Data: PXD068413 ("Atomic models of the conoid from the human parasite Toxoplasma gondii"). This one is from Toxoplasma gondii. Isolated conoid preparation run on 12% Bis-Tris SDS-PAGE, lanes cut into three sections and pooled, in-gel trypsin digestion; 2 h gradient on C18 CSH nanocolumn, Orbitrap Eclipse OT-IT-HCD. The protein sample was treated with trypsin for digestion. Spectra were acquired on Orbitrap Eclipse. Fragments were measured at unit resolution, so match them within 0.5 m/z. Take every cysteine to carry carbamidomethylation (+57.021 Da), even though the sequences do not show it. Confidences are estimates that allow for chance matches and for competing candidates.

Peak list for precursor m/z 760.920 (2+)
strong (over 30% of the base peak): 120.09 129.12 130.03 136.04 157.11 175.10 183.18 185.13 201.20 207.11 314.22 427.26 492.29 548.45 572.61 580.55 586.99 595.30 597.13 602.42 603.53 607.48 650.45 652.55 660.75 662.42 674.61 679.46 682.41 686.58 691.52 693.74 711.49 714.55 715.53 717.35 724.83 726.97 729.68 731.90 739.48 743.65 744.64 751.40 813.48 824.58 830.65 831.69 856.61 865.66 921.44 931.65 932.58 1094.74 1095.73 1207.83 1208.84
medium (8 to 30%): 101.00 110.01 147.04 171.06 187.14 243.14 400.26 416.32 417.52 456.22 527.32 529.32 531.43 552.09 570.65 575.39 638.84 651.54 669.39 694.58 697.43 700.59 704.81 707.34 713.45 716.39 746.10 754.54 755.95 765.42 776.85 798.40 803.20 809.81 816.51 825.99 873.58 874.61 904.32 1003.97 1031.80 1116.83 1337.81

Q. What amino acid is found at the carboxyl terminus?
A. Residue: arginine (R).

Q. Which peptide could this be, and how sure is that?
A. ALELYTDIADIKR [0.99]

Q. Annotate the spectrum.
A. y1+ (175.10) | y3+ (416.32) | y4+ (531.43) | y5+ (602.42) | y6+ (715.53) | y7+ (830.65) | y8+ (931.65) | y9+ (1094.74) | y10+ (1207.83) | b2+ (185.13) | b3+ (314.22) | b4+ (427.26) | b6+ (691.52) | a2+ or y1-H2O+ (157.11) | immonium Y (136.04) | y8+ M+1 (932.58) | y9+ M+1 (1095.73)

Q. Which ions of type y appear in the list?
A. y1, y3, y4, y5, y6, y7, y8, y9 and y10.

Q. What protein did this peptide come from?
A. Clathrin heavy chain (TGME49_290950, S8G8J0), residues 656 to 668.

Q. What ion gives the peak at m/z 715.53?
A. The ion at m/z 715.53 is y6+, corresponding to the last 6 residues (IADIKR), charge 1+.

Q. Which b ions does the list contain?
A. b2, b3, b4 and b6.